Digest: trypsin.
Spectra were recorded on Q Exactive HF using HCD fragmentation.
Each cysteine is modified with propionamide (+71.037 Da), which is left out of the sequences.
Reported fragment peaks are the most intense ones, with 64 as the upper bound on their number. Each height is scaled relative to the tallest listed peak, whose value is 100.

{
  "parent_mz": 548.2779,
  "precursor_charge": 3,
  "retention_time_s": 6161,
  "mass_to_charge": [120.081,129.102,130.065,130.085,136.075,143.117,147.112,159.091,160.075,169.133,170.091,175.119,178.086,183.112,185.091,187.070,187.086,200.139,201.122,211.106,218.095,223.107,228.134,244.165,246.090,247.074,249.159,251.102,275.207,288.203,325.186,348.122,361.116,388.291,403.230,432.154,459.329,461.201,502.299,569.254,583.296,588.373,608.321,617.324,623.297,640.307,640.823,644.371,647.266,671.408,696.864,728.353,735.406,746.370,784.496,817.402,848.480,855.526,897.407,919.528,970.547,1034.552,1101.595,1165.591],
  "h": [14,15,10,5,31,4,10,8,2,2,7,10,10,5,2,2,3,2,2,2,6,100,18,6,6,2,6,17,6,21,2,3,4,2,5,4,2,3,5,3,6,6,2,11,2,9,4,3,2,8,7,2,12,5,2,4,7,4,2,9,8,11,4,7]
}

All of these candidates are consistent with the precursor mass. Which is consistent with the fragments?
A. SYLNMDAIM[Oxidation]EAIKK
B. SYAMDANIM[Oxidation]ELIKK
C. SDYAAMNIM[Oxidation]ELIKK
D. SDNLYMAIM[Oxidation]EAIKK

The answer is SYLNMDAIM[Oxidation]EAIKK, option A. Matched b and y ions: 13 for A, 5 for B, 3 for C and 8 for D.

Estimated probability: 99%
Explained peaks:
| m/z | ion |
|---|---|
| 129.102 | y1-H2O |
| 130.085 | y1-NH3 |
| 136.075 | imm. Y |
| 147.112 | y1 |
| 187.070 | int. DA |
| 200.139 | int. LN-CO |
| 218.095 | int. NM-CO |
| 223.107 | a2 |
| 228.134 | int. LN |
| 246.090 | int. NM |
| 247.074 | int. MD |
| 251.102 | b2 |
| 275.207 | y2 |
| 348.122 | int. M[Oxidation]EA |
| 361.116 | int. NMD |
| 388.291 | y3 |
| 432.154 | int. NMDA |
| 459.329 | y4 |
| 461.201 | b4-NH3 |
| 583.296 | y10^2 |
| 588.373 | y5 |
| 671.408 | y6-CH4SO |
| 696.864 | y12^2 |
| 735.406 | y6 |
| 784.496 | y7-CH4SO |
| 848.480 | y7 |
| 855.526 | y8-CH4SO |
| 919.528 | y8 |
| 1034.552 | y9 |
| 1101.595 | y10-CH4SO |
| 1165.591 | y10 |